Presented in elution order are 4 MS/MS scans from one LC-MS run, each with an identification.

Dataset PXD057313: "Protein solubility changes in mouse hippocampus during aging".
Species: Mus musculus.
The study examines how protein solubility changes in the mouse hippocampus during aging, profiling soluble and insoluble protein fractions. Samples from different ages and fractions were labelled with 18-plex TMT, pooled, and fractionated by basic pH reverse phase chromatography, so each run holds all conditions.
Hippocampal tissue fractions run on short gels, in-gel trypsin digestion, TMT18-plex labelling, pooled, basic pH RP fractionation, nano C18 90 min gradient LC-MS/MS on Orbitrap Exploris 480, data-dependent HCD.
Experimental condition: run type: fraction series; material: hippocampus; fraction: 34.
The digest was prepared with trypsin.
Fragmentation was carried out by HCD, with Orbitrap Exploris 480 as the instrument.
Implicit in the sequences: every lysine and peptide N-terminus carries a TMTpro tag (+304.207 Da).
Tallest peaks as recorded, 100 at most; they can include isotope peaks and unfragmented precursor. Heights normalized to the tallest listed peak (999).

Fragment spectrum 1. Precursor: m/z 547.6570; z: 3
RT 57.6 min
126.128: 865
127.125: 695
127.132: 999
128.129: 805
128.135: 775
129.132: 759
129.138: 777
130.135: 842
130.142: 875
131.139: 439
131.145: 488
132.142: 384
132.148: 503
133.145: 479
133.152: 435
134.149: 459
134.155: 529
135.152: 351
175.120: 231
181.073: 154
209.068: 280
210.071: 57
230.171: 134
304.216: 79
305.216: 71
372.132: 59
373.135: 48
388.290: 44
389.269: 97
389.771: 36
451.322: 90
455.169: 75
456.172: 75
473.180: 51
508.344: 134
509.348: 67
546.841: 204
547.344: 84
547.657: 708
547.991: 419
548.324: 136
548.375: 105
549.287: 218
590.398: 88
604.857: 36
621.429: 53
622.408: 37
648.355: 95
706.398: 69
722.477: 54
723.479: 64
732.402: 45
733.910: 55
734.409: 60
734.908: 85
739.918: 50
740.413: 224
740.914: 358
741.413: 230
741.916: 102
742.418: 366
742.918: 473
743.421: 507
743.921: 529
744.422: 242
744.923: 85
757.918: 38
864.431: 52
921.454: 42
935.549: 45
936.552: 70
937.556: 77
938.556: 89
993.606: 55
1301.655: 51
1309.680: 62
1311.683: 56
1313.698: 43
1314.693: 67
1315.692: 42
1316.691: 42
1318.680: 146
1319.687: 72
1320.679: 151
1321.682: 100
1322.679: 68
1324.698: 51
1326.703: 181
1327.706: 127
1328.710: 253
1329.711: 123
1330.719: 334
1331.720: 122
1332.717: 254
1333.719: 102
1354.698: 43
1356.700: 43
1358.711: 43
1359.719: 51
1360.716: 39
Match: EDVSEGLKR (firm, 99%)
Mass error: +6.2 ppm; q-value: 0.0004; From protein: DIS3-like exonuclease 2 (Dis3l2, Q8CI75)
Explained peaks:
- reporter ion, 126.128
- reporter ion, 127.125
- reporter ion, 127.132
- reporter ion, 128.129
- reporter ion, 128.135
- reporter ion, 129.132
- reporter ion, 129.138
- reporter ion, 130.135
- reporter ion, 130.142
- reporter ion, 131.139
- reporter ion, 131.145
- reporter ion, 132.142
- reporter ion, 132.148
- reporter ion, 133.145
- reporter ion, 133.152
- reporter ion, 134.149
- reporter ion, 134.155
- reporter ion, 135.152
- y_1+, 175.120
- y_2++, 304.216
- intact tag, 305.216
- y_4++, 389.269
- y_4++ isotope, 389.771
- precursor+++, 547.657
- precursor+++ isotope, 547.991
- precursor+++ 2nd isotope, 548.324
- b_2+, 549.287
- y_2-NH3+, 590.398
- b_3+, 648.355
- b_5+, 864.431
- b_6+, 921.454
- y_6+, 993.606

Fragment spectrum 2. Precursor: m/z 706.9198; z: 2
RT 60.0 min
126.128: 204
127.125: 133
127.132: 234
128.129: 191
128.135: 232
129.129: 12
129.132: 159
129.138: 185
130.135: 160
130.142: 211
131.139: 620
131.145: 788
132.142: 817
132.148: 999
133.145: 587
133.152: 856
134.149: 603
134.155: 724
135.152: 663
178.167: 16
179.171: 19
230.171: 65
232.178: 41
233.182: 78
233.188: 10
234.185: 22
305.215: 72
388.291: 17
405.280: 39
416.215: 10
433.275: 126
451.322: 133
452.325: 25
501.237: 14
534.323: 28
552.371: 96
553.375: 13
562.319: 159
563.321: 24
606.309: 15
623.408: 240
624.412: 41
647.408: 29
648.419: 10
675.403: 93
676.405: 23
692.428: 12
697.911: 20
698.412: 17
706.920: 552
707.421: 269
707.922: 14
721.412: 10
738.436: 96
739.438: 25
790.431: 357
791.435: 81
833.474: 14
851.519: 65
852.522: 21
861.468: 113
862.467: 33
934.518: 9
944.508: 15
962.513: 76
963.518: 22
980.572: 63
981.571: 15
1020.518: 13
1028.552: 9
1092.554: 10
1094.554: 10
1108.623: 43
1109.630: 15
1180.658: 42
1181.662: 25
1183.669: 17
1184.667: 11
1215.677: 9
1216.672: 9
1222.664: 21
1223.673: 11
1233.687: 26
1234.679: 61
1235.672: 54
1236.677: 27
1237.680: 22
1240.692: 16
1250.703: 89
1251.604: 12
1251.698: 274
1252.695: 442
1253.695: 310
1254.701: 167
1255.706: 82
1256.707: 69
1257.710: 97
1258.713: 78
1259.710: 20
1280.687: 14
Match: QELDATK (firm, 99%)
Mass error: +5.8 ppm; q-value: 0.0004; From protein: ERC protein 2 (Erc2, Q6PH08)
Explained peaks:
- reporter ion, 126.128
- reporter ion, 127.125
- reporter ion, 127.132
- reporter ion, 128.129
- reporter ion, 128.135
- reporter ion, 129.129
- reporter ion, 129.132
- reporter ion, 129.138
- reporter ion, 130.135
- reporter ion, 130.142
- reporter ion, 131.139
- reporter ion, 131.145
- reporter ion, 132.142
- reporter ion, 132.148
- reporter ion, 133.145
- reporter ion, 133.152
- reporter ion, 134.149
- reporter ion, 134.155
- reporter ion, 135.152
- intact tag, 305.215
- a_1+, 405.280
- b_1+, 433.275
- y_1+, 451.322
- y_1+ isotope, 452.325
- a_2+, 534.323
- y_2+, 552.371
- y_2+ isotope, 553.375
- b_2+, 562.319
- b_2+ isotope, 563.321
- y_3+, 623.408
- y_3+ isotope, 624.412
- a_3+, 647.408
- b_3+, 675.403
- b_3+ isotope, 676.405
- precursor-H2O++, 697.911
- precursor-H2O++ isotope, 698.412
- precursor++, 706.920
- precursor++ isotope, 707.421
- precursor++ 2nd isotope, 707.922
- y_4-NH3+, 721.412
- y_4+, 738.436
- y_4+ isotope, 739.438
- b_4+, 790.431
- b_4+ isotope, 791.435
- a_5+, 833.474
- y_5+, 851.519
- y_5+ isotope, 852.522
- b_5+, 861.468
- b_5+ isotope, 862.467
- a_6+, 934.518
- b_6-H2O+, 944.508
- b_6+, 962.513
- b_6+ isotope, 963.518
- y_6+, 980.572
- y_6+ isotope, 981.571

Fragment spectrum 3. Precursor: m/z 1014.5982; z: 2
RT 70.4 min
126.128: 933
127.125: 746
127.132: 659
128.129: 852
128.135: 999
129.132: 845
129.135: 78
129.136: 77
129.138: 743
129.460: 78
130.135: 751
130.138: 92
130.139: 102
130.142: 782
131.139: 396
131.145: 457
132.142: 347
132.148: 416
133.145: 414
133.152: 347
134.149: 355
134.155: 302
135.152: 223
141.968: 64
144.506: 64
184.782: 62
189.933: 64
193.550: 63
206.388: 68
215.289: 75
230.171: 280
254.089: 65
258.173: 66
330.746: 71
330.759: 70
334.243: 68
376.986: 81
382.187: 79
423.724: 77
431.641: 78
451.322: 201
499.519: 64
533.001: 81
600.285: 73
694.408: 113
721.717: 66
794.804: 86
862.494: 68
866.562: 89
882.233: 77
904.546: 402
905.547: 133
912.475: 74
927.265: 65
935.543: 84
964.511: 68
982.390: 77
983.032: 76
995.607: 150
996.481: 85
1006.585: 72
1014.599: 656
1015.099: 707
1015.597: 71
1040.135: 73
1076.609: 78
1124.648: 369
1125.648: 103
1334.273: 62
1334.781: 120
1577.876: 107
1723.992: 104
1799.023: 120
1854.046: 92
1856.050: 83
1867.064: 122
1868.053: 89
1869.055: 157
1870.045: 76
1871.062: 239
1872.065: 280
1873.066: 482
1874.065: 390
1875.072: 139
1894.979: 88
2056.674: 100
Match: EKEEPLNEK (good, 95%)
Mass error: +4.8 ppm; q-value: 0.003; From protein: Mitochondrial inner membrane m-AAA protease component AFG3L2 (Afg3l2, Q8JZQ2)
Explained peaks:
- reporter ion, 126.128
- reporter ion, 127.125
- reporter ion, 127.132
- reporter ion, 128.129
- reporter ion, 128.135
- reporter ion, 129.132
- reporter ion, 129.135
- reporter ion, 129.136
- reporter ion, 129.138
- reporter ion, 130.135
- reporter ion, 130.138
- reporter ion, 130.139
- reporter ion, 130.142
- reporter ion, 131.139
- reporter ion, 131.145
- reporter ion, 132.142
- reporter ion, 132.148
- reporter ion, 133.145
- reporter ion, 133.152
- reporter ion, 134.149
- reporter ion, 134.155
- reporter ion, 135.152
- y_1+, 451.322
- y_3+, 694.408
- b_2+, 866.562
- y_5+, 904.546
- y_5+ isotope, 905.547
- b_3+, 995.607
- precursor++, 1014.599
- precursor++ isotope, 1015.099
- precursor++ 2nd isotope, 1015.597
- b_4+, 1124.648
- b_4+ isotope, 1125.648
- b_6+, 1334.781
- b_8+, 1577.876

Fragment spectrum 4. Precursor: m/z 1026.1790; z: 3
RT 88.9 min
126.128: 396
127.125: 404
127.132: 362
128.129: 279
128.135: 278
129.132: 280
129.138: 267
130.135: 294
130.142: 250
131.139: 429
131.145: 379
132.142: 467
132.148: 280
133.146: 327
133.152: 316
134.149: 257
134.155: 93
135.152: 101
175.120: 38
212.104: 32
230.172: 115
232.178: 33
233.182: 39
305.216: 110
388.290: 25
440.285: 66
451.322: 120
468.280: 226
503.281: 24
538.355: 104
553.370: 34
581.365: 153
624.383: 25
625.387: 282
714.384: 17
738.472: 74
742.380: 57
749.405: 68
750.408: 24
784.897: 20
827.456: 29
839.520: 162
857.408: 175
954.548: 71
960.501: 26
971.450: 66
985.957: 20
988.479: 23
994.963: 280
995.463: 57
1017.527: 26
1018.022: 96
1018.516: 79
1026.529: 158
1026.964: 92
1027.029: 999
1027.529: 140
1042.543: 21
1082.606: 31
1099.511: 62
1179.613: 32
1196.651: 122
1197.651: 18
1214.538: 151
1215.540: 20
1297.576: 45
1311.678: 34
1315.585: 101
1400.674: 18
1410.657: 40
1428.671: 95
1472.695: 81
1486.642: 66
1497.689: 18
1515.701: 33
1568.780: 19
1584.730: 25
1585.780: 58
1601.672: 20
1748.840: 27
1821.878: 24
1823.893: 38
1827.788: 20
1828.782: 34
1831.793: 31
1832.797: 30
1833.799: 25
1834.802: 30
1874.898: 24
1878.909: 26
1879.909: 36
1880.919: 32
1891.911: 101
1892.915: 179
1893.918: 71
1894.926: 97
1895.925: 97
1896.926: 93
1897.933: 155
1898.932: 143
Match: ESLDPNISYGEPYQHNTPLHYAAR (good, 90%)
Mass error: +4.6 ppm; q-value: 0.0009; From protein: Ankyrin repeat and IBR domain-containing protein 1 (Ankib1, Q6ZPS6)
Explained peaks:
- reporter ion, 126.128
- reporter ion, 127.125
- reporter ion, 127.132
- reporter ion, 128.129
- reporter ion, 128.135
- reporter ion, 129.132
- reporter ion, 129.138
- reporter ion, 130.135
- reporter ion, 130.142
- reporter ion, 131.139
- reporter ion, 131.145
- reporter ion, 132.142
- reporter ion, 132.148
- reporter ion, 133.146
- reporter ion, 133.152
- reporter ion, 134.149
- reporter ion, 134.155
- reporter ion, 135.152
- y_1+, 175.120
- intact tag, 305.216
- b_2-H2O+, 503.281
- b_4+, 749.405
- b_4+ isotope, 750.408
- y_7+, 827.456
- b_6+, 960.501
- y_9+, 1042.543
- y_10+, 1179.613
- b_14-H2O+, 1879.909
- b_14-H2O+ isotope, 1880.919
- b_14+, 1897.933
- b_14+ isotope, 1898.932